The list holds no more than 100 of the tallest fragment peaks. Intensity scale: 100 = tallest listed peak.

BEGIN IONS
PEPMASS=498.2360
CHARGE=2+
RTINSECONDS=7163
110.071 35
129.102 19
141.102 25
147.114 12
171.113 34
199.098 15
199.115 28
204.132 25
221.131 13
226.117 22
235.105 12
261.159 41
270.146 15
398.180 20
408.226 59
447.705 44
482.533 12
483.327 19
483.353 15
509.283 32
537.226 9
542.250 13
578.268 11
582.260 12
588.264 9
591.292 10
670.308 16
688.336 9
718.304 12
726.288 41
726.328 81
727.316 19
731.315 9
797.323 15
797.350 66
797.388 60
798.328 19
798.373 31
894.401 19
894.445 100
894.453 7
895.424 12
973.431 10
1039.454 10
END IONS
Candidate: TPAGC[+57.0215]TFGGK 0.99
Modified residues: carbamidomethylation on C5
Monoisotopic mass: 994.4542 Da
Intensity explained: 46%
Measured neutral mass: 994.457 Da
Order not fixed by the main ion series: G4-C5
Peaks accounted for: 129.102 is y(1)-18 | 147.114 is y(1) | 171.113 is a(2) | 199.115 is b(2) | 204.132 is y(2) | 226.117 is internal-PAG | 261.159 is y(3) | 270.146 is b(3) | 408.226 is y(4) | 447.705 is y(9)^2+ | 509.283 is y(5) | 588.264 is b(6) | 726.328 is y(7) | 797.350 is y(8) | 894.401 is y(9)

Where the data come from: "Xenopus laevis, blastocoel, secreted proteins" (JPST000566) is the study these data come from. The sample was taken from Xenopus laevis. Peptides were produced with trypsin as the protease.